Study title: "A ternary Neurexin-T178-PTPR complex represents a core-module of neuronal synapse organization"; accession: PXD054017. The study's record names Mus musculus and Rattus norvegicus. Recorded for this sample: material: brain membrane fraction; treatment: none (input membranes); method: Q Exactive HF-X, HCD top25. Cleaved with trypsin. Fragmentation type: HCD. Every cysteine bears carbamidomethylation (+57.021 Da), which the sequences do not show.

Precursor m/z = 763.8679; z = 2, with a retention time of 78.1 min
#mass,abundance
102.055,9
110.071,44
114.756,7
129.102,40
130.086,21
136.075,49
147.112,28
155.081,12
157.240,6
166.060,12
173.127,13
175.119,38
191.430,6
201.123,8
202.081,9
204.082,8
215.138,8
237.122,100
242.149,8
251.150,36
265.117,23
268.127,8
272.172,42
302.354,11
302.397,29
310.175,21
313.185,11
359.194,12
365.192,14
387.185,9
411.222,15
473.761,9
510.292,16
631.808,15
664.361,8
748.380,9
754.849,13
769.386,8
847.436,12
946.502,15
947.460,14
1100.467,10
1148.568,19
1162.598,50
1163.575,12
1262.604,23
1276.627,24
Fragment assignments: 147.112 is y1 +K | 310.175 is y2 +Y | 411.222 is y3 +T | 510.292 is y4 +V | 946.502 is y7 +WHL | 473.761 is y7++ | 1148.568 is y9 +SD | 1262.604 is y10 +N | 631.808 is y10++ | 265.117 is b2 +TY | 129.102 is y1-H2O | 130.086 is y1-NH3 | 237.122 is a2 | 173.127 is internal-VT-CO | 201.123 is internal-VT | 202.081 is internal-NS | 251.150 is internal-HL | 110.071 is imm(H) | 136.075 is imm(Y)
Call: TYNSDWHLVTYK [very high]
Molecular formula: C71H99N17O21; Calculated mass: 1525.7201 Da; Precursor mass error: +0.7 ppm; Share of listed intensity explained: 55%; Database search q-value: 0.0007; From protein: Dedicator of cytokinesis protein 9 (Dock9, Q8BIK4); Location: 127-138; Taxon: Mus musculus; Order taken from the database: T1-Y2, S4-D5, W6-L8